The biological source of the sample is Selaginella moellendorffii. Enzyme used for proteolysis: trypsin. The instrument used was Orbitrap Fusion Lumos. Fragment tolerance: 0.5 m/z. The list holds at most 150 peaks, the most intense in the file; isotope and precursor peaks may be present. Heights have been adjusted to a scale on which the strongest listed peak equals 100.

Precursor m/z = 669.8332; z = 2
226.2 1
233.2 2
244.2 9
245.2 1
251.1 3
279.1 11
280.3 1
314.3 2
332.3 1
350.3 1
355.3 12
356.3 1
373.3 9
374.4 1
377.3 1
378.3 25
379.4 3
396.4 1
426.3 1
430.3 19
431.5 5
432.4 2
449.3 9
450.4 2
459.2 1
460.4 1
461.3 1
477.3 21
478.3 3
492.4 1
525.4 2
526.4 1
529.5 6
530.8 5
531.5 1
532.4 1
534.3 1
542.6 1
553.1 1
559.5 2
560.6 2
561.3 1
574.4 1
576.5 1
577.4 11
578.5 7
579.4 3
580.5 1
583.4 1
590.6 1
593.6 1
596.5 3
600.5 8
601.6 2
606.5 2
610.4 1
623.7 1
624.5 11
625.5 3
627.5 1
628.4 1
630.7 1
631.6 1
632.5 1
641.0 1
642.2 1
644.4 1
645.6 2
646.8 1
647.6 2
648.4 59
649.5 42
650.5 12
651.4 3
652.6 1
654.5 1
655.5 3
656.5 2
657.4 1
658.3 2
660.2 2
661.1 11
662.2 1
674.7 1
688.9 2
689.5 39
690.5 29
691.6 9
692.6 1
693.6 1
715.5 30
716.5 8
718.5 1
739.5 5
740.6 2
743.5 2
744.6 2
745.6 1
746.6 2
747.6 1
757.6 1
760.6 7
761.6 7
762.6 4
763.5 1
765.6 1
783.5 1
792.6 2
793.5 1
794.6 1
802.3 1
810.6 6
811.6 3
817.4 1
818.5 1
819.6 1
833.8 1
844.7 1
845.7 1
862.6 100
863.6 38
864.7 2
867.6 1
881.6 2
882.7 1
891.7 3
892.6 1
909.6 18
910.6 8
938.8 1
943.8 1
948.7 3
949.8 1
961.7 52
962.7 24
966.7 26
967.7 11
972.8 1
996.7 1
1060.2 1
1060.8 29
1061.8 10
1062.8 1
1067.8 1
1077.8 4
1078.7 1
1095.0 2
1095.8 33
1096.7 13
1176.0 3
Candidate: YDVVFDAVGEPK (confidence 99%)
Formula: C62H91N13O20; Calculated mass: 1337.6503 Da; Matched intensity: 64%; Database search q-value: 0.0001; Order not fixed by the main ion series: Y1-D2, P11-K12
Peaks accounted for: [(244.2, "y2"), (251.1, "a2"), (279.1, "b2"), (355.3, "y3-H2O"), (356.3, "y3-H2O 13C"), (373.3, "y3"), (374.4, "y3 13C"), (378.3, "b3"), (379.4, "b3 13C"), (430.3, "y4"), (431.5, "y4 13C"), (449.3, "a4"), (477.3, "b4"), (478.3, "b4 13C"), (529.5, "y5"), (596.5, "a5"), (600.5, "y6"), (601.6, "y6 13C"), (606.5, "b5-H2O"), (624.5, "b5"), (625.5, "b5 13C"), (661.1, "parent-H2O++"), (715.5, "y7"), (716.5, "y7 13C"), (739.5, "b6"), (740.6, "b6 13C"), (792.6, "b7-H2O"), (793.5, "b7-H2O 13C"), (810.6, "b7"), (811.6, "b7 13C"), (862.6, "y8"), (863.6, "y8 13C"), (891.7, "b8-H2O"), (892.6, "b8-H2O 13C"), (909.6, "b8"), (910.6, "b8 13C"), (948.7, "b9-H2O"), (949.8, "b9-H2O 13C"), (961.7, "y9"), (962.7, "y9 13C"), (966.7, "b9"), (967.7, "b9 13C"), (1060.8, "y10"), (1061.8, "y10 13C"), (1077.8, "b10-H2O"), (1078.7, "b10-H2O 13C"), (1095.8, "b10"), (1096.7, "b10 13C")]